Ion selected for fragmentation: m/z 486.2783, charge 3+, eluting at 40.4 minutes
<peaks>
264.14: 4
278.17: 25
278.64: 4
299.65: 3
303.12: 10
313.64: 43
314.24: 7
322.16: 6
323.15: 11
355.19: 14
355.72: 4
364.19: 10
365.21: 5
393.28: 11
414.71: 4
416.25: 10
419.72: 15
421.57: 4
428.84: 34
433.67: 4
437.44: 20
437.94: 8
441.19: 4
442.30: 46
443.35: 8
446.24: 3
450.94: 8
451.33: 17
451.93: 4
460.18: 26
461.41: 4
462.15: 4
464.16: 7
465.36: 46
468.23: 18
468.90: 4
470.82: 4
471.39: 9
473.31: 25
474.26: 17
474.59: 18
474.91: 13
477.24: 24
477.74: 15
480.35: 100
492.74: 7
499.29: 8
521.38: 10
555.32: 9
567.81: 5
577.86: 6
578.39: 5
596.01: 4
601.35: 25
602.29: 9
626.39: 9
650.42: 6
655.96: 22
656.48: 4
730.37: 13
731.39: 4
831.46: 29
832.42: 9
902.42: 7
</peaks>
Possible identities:
1) [+304.2071]-HLATEQGIRQ - 0.99
Mods: a TMTpro tag on the N-terminus | Backbone bonds with an ion: 9 of 9 | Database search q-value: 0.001 | Protein match: S-adenosyl methyltransferase (KY5_6583c, A0A291QIR1) | Position in protein: 84-93 | Peptide ends: one end was not made by the enzyme | Residues the ladder does not order: none
Annotation: 303.12 y(2); 416.25 y(3); 473.31 y(4); 601.35 y(5); 730.37 y(6); 831.46 y(7); 902.42 y(8); 442.30 b(1); 555.32 b(2); 278.17 b(2)^2+; 626.39 b(3); 313.64 b(3)^2+; 364.19 b(4)^2+; 428.84 b(5)^2+; 492.74 b(6)^2+; 521.38 b(7)^2+; 577.86 b(8)^2+; 655.96 b(9)^2+; 437.94 b(9)^3+; 419.72 b(5)-H2O^2+; 480.35 parent-H2O^3+; 443.35 b(1) M+1; 602.29 y(5) M+1; 731.39 y(6) M+1; 832.42 y(7) M+1

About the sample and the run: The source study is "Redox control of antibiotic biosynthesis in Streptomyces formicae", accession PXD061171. In terms of species, the sample is from Streptomyces formicae. Sample conditions: material: whole-cell biomass; medium: SFM agar; time: 5 days growth. The proteins had been digested by trypsin. For these measurements the instrument was Orbitrap Eclipse and fragmentation was done by CID. Low-resolution MS/MS; allow 0.5 m/z on fragment masses.